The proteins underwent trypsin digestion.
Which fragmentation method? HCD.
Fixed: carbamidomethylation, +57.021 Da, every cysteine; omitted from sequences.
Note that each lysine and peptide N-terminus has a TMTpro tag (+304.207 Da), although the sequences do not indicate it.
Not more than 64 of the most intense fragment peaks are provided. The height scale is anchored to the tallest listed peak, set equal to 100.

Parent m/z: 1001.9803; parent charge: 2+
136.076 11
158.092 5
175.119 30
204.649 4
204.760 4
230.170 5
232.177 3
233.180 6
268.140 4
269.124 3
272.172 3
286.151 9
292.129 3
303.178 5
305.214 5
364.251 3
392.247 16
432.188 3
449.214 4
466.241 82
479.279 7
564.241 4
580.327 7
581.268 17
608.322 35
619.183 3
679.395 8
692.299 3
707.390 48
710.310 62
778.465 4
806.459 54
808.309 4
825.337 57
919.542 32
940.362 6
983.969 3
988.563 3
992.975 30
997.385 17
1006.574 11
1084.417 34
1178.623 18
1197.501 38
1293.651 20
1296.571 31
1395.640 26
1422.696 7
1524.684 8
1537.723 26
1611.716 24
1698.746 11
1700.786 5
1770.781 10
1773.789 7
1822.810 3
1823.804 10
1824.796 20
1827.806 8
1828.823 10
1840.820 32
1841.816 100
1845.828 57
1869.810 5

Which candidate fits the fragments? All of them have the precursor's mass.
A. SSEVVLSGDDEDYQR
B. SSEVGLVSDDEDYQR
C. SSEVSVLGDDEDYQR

It is A, SSEVVLSGDDEDYQR. Matching the b and y ions to the spectrum gives 26 for A, 21 for B and 23 for C.

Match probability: 99%
Fragment matches: 466.24 -> y_3; 710.31 -> y_5; 825.34 -> y_6; 806.46 -> b_5; 707.39 -> b_4; 1197.50 -> y_10; 608.32 -> b_3; 1084.42 -> y_9; 919.54 -> b_6; 1296.57 -> y_11; 175.12 -> y_1; 992.98 -> prec-H2O 2+; 1537.72 -> b_12; 1395.64 -> y_12; 1611.72 -> y_14; 1293.65 -> b_10; 1178.62 -> b_9; 581.27 -> y_4; 997.39 -> y_8; 392.25 -> b_1; 1006.57 -> b_7; 136.08 -> imm Y; 286.15 -> y_2-NH3; 1524.68 -> y_13; 679.40 -> a_4; 479.28 -> b_2; 1422.70 -> b_11; 580.33 -> a_3; 940.36 -> y_7; 305.21 -> tag ion; 1700.79 -> b_13; 303.18 -> y_2; 158.09 -> y_1-NH3; 449.21 -> y_3-NH3; 778.47 -> a_5; 808.31 -> y_6-NH3; 564.24 -> y_4-NH3; 364.25 -> a_1; 292.13 -> internal YQ; 988.56 -> b_7-H2O; 692.30 -> y_5-H2O